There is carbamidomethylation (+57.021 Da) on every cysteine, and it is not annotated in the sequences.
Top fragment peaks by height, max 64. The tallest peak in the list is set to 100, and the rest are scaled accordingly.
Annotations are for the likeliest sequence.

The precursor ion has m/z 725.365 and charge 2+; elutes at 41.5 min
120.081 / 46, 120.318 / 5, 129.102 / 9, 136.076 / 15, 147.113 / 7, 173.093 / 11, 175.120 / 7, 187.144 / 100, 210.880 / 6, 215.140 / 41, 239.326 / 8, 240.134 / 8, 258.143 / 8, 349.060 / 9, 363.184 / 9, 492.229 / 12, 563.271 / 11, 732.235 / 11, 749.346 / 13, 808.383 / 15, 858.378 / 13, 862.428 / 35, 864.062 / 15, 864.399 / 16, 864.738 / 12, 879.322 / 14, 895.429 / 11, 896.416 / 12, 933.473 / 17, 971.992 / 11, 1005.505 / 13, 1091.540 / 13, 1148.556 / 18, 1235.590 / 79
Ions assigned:
y1+ +K: 147.11
y3+ +SE: 363.18
y4+ +E: 492.23
y5+ +A: 563.27
y6+ +W: 749.35
y7+ +L: 862.43
y8+ +A: 933.47
y10+ +SA: 1091.54
y11+ +G: 1148.56
y12+ +S: 1235.59
b2+ +TL: 215.14
y1-H2O+: 129.10
y2-H2O+: 258.14
a2+: 187.14
First choice: TLSGSAALWAESEK (confidence 99%)
Molecular formula: C63H100N16O23
Calculated mass: 1448.7147 Da
Share of listed intensity explained: 59%
Bonds covered: 10 of 13
Protein: Uncharacterized protein C8orf34 (C8orf34, Q49A92)
Position in protein: 144-157
Taxon: Homo sapiens

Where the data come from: Sample species: Homo sapiens. Proteolytic enzyme: trypsin. These are HCD spectra.